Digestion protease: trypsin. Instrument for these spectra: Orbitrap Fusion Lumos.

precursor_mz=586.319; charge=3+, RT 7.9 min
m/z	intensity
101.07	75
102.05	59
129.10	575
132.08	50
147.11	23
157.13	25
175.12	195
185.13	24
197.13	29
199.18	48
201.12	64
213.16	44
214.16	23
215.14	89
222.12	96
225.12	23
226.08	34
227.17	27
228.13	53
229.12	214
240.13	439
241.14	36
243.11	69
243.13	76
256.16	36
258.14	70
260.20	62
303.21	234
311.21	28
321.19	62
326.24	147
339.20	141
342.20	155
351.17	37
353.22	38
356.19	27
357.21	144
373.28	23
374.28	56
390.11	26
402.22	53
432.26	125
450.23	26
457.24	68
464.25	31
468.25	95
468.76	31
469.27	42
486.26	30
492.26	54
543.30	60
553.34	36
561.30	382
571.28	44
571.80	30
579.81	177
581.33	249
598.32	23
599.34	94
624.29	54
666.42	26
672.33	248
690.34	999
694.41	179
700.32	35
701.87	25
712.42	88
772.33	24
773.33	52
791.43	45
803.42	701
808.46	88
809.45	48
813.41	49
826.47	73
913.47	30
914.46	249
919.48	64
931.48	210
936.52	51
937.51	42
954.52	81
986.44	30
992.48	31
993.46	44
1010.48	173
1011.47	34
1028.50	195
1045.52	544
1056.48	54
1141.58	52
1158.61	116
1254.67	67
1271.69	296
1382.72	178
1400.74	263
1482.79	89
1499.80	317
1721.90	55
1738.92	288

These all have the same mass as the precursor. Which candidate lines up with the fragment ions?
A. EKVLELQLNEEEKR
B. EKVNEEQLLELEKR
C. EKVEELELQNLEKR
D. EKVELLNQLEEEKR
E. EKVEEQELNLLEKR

Option D, EKVELLNQLEEEKR. Series b and y, matched ions: 14 for A, 7 for B, 9 for C, 21 for D and 9 for E.

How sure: secure, 99%
Assignments: 175.12 y1+, 303.21 y2+, 432.26 y3+, 561.30 y4+, 690.34 y5+, 803.42 y6+, 402.22 y6++, 931.48 y7+, 1045.52 y8+, 1158.61 y9+, 579.81 y9++, 1271.69 y10+, 1400.74 y11+, 1499.80 y12+, 258.14 b2+, 357.21 b3+, 486.26 b4+, 599.34 b5+, 712.42 b6+, 826.47 b7+, 954.52 b8+, 672.33 y5-H2O+, 913.47 y7-H2O+, 914.46 y7-NH3+, 457.24 y7-H2O++, 1028.50 y8-NH3+, 1141.58 y9-NH3+, 1254.67 y10-NH3+, 1382.72 y11-H2O+, 1482.79 y12-NH3+, 240.13 b2-H2O+, 339.20 b3-H2O+, 468.25 b4-H2O+, 581.33 b5-H2O+, 694.41 b6-H2O+, 808.46 b7-H2O+, 809.45 b7-NH3+, 936.52 b8-H2O+, 937.51 b8-NH3+, 468.76 b8-H2O++, 102.05 a1+, 199.18 LL-CO internal, 201.12 VE-CO internal, 215.14 EL-CO internal, 225.12 EL-H2O internal, 227.17 LL internal, 228.13 LN internal, 229.12 VE internal, 243.11 NQ internal, 243.13 EL internal, 342.20 VEL internal, 356.19 LNQ internal, 101.07 Q immonium